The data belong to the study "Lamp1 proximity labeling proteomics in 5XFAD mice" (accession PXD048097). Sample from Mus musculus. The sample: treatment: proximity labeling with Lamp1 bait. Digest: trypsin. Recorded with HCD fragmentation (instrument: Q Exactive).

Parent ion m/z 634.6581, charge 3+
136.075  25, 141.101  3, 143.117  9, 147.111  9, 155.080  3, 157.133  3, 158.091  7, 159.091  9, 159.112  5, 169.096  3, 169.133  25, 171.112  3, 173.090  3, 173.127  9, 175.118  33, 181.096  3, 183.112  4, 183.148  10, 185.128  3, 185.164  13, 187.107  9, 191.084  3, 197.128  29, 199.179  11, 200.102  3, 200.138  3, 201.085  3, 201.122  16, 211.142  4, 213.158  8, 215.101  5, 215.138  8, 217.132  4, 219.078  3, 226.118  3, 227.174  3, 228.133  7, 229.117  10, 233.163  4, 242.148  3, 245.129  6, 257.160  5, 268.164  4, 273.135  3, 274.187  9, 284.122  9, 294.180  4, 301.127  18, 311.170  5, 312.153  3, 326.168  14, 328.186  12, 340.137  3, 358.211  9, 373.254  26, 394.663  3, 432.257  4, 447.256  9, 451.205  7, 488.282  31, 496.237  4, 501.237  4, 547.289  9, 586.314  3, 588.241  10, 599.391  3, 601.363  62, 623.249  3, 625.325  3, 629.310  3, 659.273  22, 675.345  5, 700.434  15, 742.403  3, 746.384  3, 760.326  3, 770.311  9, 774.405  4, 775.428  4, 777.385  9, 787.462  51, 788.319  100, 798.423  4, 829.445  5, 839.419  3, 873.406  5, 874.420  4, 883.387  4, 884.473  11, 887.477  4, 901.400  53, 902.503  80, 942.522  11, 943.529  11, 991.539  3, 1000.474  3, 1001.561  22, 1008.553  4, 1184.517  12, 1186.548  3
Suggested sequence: HYTEGAELVDSVLDVVR
Estimated confidence: confident
Molecular formula: C83H132N22O29; Theoretical neutral mass: 1900.9531 Da; Precursor error: -0.3 ppm; Cleavages seen: 13 of 16; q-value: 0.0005; Residues the ladder does not order: H1-Y2, T3-G5
Annotated peaks: immonium Y 136.075, y1-17 158.091, int SV-28 159.112, int SV-18 169.096, int AE-28 173.090, y1 175.118, int LV-28 185.164, int SV 187.107, int AE 201.085, int LD-28 201.122, int LV 213.158, int VD 215.101, int LD 229.117, y2-17 257.160, a2 273.135, y2 274.187, b2 301.127, int LVD 328.186, y3 373.254, b7^2 394.663, b8^2 451.205, y4 488.282, b5 588.241, y5 601.363, b6 659.273, y6 700.434, a7 760.326, b7-18 770.311, y7 787.462, b7 788.319, a8 873.406, b8-18 883.387, y8-18 884.473, b8 901.400, y8 902.503, b9 1000.474, y9 1001.561, b11-18 1184.517